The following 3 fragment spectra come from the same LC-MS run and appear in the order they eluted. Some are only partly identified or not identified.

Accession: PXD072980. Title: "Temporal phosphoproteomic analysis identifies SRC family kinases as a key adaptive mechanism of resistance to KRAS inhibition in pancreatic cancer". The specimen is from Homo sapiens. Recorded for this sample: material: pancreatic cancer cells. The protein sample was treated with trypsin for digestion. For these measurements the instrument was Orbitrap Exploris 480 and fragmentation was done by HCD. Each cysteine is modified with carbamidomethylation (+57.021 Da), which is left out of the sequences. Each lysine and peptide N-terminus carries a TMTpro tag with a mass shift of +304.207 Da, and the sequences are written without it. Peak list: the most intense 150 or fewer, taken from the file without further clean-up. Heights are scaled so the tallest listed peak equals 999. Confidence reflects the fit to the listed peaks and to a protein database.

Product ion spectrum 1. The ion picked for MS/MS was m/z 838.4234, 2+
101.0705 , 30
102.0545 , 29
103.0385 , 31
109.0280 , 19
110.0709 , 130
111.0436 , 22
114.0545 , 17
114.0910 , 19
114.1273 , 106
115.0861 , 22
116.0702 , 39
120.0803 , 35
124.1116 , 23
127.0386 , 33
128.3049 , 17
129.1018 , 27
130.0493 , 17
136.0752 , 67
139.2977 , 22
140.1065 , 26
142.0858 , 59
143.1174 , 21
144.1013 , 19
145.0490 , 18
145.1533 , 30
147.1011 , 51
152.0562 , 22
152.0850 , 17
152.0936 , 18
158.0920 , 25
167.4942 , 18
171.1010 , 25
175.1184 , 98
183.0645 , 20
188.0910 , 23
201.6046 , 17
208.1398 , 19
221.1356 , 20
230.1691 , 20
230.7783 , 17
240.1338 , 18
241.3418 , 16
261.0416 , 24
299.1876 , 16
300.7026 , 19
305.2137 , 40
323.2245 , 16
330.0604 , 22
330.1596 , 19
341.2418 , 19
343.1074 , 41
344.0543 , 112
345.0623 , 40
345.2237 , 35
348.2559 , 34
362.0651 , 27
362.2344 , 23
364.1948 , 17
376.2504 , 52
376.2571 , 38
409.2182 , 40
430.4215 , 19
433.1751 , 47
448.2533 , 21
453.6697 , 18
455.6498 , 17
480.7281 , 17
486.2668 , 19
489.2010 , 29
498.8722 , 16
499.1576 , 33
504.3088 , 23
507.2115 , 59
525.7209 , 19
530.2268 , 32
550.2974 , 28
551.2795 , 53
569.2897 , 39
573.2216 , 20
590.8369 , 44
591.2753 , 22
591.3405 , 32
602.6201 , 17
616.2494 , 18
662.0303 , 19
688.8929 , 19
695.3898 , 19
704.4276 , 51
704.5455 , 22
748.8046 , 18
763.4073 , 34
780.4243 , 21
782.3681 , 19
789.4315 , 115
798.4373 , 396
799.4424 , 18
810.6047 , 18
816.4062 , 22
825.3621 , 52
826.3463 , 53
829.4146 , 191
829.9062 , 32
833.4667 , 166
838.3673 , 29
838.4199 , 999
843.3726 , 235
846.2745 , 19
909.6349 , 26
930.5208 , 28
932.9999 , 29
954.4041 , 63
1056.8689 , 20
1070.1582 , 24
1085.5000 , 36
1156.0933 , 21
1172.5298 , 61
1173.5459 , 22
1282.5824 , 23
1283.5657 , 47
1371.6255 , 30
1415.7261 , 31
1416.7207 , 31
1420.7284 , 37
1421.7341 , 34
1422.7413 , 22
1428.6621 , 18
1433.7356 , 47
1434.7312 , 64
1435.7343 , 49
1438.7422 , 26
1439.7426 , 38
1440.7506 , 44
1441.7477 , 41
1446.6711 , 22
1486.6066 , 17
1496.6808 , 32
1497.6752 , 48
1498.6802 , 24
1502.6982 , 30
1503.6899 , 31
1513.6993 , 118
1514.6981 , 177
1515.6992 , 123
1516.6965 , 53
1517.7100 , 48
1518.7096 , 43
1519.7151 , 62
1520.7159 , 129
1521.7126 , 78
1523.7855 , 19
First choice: AQSLEPY(+79.97)GTGLR
Reliability: 0.99
Mass error: +1.2 ppm
Explained intensity: 37%
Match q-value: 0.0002
Protein's organism: Homo sapiens
Measured neutral mass: 1674.832 Da
Ions assigned:
  101.07 imm. Q
  102.05 imm. E
  136.08 imm. Y
  158.09 y1-NH3
  175.12 y1
  305.21 cleaved tag
  345.22 y3
  348.26 a1
  376.25 b1
  486.27 y5-NH3
  499.16 int PY(+79.97)GT
  504.31 b2
  704.43 b4
  789.43 precursor-H3PO4++
  825.36 y7-H2O
  826.35 y7-NH3
  829.41 precursor-H2O++
  829.91 precursor-NH3++
  833.47 b5
  838.42 precursor++
  843.37 y7
  930.52 b6
  954.40 y8-H2O
  1085.50 y9
  1172.53 y10
  1282.58 y11-H2O
  1283.57 y11-NH3

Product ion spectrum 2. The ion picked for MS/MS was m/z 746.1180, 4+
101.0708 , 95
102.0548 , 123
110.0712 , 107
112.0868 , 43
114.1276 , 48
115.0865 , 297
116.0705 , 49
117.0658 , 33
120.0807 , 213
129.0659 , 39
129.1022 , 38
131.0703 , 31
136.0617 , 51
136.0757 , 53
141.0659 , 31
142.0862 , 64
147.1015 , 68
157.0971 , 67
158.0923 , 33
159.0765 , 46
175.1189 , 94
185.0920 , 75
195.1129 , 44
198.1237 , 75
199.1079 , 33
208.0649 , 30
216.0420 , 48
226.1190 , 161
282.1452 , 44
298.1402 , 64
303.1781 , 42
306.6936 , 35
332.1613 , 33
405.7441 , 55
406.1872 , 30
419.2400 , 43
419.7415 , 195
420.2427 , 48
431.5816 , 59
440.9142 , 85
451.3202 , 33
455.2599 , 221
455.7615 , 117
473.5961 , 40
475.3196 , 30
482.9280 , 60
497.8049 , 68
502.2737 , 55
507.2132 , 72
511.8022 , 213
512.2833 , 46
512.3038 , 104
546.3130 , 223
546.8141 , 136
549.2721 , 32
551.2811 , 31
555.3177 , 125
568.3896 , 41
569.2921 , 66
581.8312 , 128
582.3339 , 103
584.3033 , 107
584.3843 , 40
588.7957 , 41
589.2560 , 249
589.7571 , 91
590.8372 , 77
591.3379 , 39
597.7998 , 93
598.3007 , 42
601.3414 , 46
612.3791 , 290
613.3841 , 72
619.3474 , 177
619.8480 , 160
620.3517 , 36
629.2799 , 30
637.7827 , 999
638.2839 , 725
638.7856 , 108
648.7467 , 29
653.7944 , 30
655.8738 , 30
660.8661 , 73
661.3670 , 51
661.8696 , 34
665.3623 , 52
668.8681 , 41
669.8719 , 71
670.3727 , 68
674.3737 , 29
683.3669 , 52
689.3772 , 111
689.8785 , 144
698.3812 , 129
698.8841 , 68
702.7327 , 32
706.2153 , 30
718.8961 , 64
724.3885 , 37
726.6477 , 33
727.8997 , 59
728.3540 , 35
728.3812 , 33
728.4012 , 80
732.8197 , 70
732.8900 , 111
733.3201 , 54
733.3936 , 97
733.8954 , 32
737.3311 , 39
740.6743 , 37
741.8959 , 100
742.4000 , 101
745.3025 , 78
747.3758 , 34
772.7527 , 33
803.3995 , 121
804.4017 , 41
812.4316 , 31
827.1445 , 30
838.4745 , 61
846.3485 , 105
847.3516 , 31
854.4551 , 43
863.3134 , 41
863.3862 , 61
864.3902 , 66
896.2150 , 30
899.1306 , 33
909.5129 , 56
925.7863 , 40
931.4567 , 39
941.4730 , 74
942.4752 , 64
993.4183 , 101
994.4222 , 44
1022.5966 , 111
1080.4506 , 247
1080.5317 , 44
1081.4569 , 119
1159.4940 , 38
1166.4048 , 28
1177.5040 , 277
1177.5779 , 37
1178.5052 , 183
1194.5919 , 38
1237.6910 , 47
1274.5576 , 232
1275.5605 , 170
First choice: LGHPEALSAGTGSPQPPSFTY(+79.97)AQQR
Reliability: 0.99
Mass error: +0.8 ppm
Explained intensity: 72%
Protein's organism: Homo sapiens
Measured neutral mass: 2980.443 Da
Ions assigned:
  101.07 imm. Q
  102.05 imm. E
  110.07 imm. H
  112.09 imm. R-NH3
  120.08 imm. F
  129.07 int AG
  136.08 imm. Y
  141.07 int SA-H2O
  157.10 int SP-CO
  158.09 y1-NH3
  159.08 int SA
  175.12 y1
  185.09 int SP
  195.11 int PP
  198.12 int PQ-CO
  216.04 imm. Y(ph)
  226.12 int PQ
  282.15 int PPS
  298.14 int PEA
  303.18 y2
  306.69 b3++
  332.16 int PSF
  419.74 b5++
  420.24 b5++ isotope
  455.26 b6++
  455.76 b6++ isotope
  475.32 b2
  502.27 y4
  511.80 b7++
  512.30 b7++ isotope
  546.31 b8-H2O++
  546.81 b8-H2O++ isotope
  555.32 b8++
  569.29 int PEALSA
  581.83 b9-H2O++
  582.33 b9-H2O++ isotope
  584.38 a3
  589.26 y9++
  589.76 y9++ isotope
  590.84 b9++
  591.34 b9++ isotope
  612.38 b3
  613.38 b3 isotope
  619.35 b10++
  619.85 b10++ isotope
  620.35 b10++ 2nd isotope
  637.78 y10++
  638.28 y10++ isotope
  638.79 y10++ 2nd isotope
  660.87 b11-H2O++
  661.37 b11-H2O++ isotope
  661.87 b11-H2O++ 2nd isotope
  669.87 b11++
  670.37 b11++ isotope
  689.38 b12-H2O++
  689.88 b12-H2O++ isotope
  698.38 b12++
  698.88 b12++ isotope
  732.89 b13-H2O++
  733.39 b13-H2O++ isotope
  733.90 b13-H2O++ 2nd isotope
  741.90 b13++
  742.40 b13++ isotope
  838.47 b5
  846.35 y6
  847.35 y6 isotope
  854.46 b15++
  909.51 b6
  993.42 y7
  994.42 y7 isotope
  1022.60 b7
  1080.45 y8
  1081.46 y8 isotope
  1159.49 y9-H2O
  1177.50 y9
  1178.51 y9 isotope
  1237.69 b10
  1274.56 y10
  1275.56 y10 isotope

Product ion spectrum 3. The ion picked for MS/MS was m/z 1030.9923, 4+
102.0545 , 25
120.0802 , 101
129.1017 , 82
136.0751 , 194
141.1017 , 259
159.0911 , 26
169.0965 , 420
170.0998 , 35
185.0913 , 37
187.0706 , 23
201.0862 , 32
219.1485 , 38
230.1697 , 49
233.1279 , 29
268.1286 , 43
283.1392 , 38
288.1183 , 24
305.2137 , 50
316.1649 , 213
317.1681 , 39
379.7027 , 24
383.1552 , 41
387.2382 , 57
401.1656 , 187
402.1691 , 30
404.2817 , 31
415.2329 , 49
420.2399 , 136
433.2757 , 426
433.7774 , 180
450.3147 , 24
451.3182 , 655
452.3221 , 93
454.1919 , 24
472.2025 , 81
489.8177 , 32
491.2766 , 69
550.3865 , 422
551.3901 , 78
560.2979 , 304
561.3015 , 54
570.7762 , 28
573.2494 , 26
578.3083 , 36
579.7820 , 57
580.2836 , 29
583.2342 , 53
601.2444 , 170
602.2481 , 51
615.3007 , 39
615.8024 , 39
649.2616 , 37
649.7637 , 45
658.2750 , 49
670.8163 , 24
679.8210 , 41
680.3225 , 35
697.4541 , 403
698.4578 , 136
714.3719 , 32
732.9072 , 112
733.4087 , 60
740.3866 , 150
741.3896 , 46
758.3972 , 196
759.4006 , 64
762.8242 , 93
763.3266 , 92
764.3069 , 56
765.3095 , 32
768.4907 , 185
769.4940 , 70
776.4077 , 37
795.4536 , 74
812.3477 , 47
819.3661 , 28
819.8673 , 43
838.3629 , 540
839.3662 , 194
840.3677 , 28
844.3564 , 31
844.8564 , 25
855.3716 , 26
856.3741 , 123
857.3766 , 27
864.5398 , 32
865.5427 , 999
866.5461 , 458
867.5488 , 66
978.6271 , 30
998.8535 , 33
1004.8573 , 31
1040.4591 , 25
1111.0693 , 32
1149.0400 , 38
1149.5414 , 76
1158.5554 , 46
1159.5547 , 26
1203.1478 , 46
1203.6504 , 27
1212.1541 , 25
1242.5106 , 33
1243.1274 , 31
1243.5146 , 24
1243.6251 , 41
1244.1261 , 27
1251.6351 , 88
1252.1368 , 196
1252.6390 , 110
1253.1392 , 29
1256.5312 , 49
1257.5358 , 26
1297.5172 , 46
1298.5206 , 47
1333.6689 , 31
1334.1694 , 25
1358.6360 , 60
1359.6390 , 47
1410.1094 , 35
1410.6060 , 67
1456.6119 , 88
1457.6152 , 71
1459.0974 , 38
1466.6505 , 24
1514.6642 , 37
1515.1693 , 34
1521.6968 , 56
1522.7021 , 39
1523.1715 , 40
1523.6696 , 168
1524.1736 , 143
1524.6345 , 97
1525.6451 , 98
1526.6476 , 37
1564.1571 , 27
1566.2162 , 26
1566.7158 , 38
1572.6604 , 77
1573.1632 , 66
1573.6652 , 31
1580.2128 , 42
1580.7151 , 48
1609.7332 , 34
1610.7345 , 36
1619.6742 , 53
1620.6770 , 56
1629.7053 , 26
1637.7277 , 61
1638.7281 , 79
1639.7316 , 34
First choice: DAS(+79.97)PTPSTDAEYPANGSGADRIY(+79.97)DLNIPAFVK
Reliability: 0.80
Could also be: DAS(+79.97)PTPSTDAEYPANGS(+79.97)GADRIYDLNIPAFVK - 0.05
Protein's organism: Homo sapiens
Measured neutral mass: 4119.940 Da
Ions assigned, taking the likeliest candidate:
  102.05 imm. E
  120.08 imm. F
  136.08 imm. Y
  141.10 int PA-CO
  169.10 int PA
  170.10 int PA isotope
  185.09 int PS
  187.07 int DA
  201.09 int AE
  283.14 int PAN
  288.12 int TDA
  305.21 cleaved tag
  316.16 int PAF
  317.17 int PAF isotope
  401.17 int PSTD
  402.17 int PSTD isotope
  415.23 int PAFV
  420.24 b1
  433.28 y5++
  433.78 y5++ isotope
  451.32 y1
  452.32 y1 isotope
  472.20 int PSTDA
  489.82 y6++
  491.28 b2
  550.39 y2
  551.39 y2 isotope
  560.30 b3-H3PO4
  561.30 b3-H3PO4 isotope
  601.24 int PSTDAE
  602.25 int PSTDAE isotope
  658.28 b3
  697.45 y3
  698.46 y3 isotope
  758.40 b5-H3PO4
  759.40 b5-H3PO4 isotope
  768.49 y4
  769.49 y4 isotope
  838.36 b5-H2O
  839.37 b5-H2O isotope
  840.37 b5-H2O 2nd isotope
  856.37 b5
  857.38 b5 isotope
  865.54 y5
  866.55 y5 isotope
  867.55 y5 2nd isotope
  978.63 y6
  1040.46 b7
  1158.56 b9-H3PO4
  1159.55 b9-H3PO4 isotope
  1243.13 y20-NH3++
  1243.63 y20-NH3++ isotope
  1244.13 y20-NH3++ 2nd isotope
  1251.64 y20++
  1252.14 y20++ isotope
  1252.64 y20++ 2nd isotope
  1253.14 y20++ 3rd isotope
  1256.53 b9
  1257.54 b9 isotope
  1358.64 b11-H3PO4
  1359.64 b11-H3PO4 isotope
  1456.61 b11
  1457.62 b11 isotope
  1521.70 b12-H3PO4
  1522.70 b12-H3PO4 isotope
  1523.17 b26-H3PO4++
  1619.67 b12
  1620.68 b12 isotope